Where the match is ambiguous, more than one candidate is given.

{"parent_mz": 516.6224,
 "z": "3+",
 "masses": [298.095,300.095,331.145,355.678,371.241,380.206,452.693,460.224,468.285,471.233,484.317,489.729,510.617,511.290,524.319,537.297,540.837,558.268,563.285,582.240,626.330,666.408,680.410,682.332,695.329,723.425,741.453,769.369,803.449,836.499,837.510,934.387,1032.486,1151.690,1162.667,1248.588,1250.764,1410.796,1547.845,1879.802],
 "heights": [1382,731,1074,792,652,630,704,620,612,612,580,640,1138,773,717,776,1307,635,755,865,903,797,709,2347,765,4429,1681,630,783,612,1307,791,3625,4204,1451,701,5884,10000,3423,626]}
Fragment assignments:
ion	m/z
y3	371.241
y10(2+)	540.837
y11	1151.690
y12	1250.764
y13	1410.796
b2	298.095
b5	582.240
b6	695.329
y6-17	666.408
y7-17	723.425
y8-17	836.499
precursor-18(3+)	510.617
precursor	1547.845
C[Carbamidomethyl]VA internal	331.145
Interpretation: HC[Carbamidomethyl]VANLLGGVRPVR
Reliability: 99%
Competing matches: none close
Modifications: carbamidomethylation on C2 | Chemical formula: C66H114N24O17S | Calculated mass: 1546.8514 Da | Precursor mass error: -3.9 ppm | Matched intensity: 59% | Bonds covered: 7 of 13 | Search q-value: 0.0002 | Source protein: Receptor accessory protein 6 (Reep6, D3YTR1) | Location: 156-169 | Neutral mass: 1546.845 Da | Residues the ladder does not order: L7-R11, P12-R14

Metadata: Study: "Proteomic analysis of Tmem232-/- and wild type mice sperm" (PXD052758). Taxon: Mus musculus. Sample conditions: material: sperm from caudal epididymis; time: 8 weeks old; multiplexed genotypes: Tmem232 knockout and wild type. Protein cleavage by trypsin. The measurements were made on timsTOF Pro. Processing: isotope clusters collapsed and converted to charge 1; other peaks left as measured.